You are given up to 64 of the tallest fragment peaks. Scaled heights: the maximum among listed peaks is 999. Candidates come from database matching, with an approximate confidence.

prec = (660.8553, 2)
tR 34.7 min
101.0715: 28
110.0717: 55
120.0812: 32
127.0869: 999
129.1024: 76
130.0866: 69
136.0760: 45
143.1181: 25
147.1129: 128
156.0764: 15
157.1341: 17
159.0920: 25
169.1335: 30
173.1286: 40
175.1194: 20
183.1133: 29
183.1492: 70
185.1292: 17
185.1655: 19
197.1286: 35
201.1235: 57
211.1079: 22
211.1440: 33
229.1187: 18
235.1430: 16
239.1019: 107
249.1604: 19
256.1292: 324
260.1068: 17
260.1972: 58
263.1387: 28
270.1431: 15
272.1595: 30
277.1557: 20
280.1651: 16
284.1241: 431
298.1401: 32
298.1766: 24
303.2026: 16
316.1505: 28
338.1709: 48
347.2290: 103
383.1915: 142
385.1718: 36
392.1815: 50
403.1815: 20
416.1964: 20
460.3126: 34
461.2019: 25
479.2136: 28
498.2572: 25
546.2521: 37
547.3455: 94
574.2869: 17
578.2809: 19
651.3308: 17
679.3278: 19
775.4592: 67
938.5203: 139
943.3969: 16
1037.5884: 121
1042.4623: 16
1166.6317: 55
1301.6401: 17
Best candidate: [+57.0215]-PEVYIDSLSIK
Assignment confidence: strong
Modified residues: carbamidomethylation on the N-terminus
Molecular formula: C60H97N13O20
Theoretical neutral mass: 1319.6973 Da
Intensity explained: 78%
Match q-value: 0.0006
Identified fragments: 147.1129 is y_1+, 260.1972 is y_2+, 347.2290 is y_3+, 460.3126 is y_4+, 547.3455 is y_5+, 775.4592 is y_7+, 938.5203 is y_8+, 1037.5884 is y_9+, 1166.6317 is y_10+, 284.1241 is b_2+, 383.1915 is b_3+, 546.2521 is b_4+, 129.1024 is y_1-H2O+, 130.0866 is y_1-NH3+, 127.0869 is a_1+, 256.1292 is a_2+, 173.1286 is int SL-CO, 183.1133 is int SL-H2O, 201.1235 is int SL, 211.1079 is int EV-H2O, 229.1187 is int EV, 235.1430 is int VY-CO, 249.1604 is int YI-CO, 263.1387 is int VY, 277.1557 is int YI, 298.1401 is int IDS-H2O, 316.1505 is int IDS, 392.1815 is int EVY, 403.1815 is int DSLS, 479.2136 is int YIDS, 136.0760 is imm Y

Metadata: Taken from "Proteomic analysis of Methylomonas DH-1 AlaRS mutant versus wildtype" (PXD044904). Sample from Methylomonas sp. Conditions of this sample: strain: DH-1; material: cells; medium: nitrate mineral salts medium with 20% methane. The protease used was trypsin. MS2 spectra: HCD, acquired on Q Exactive Plus.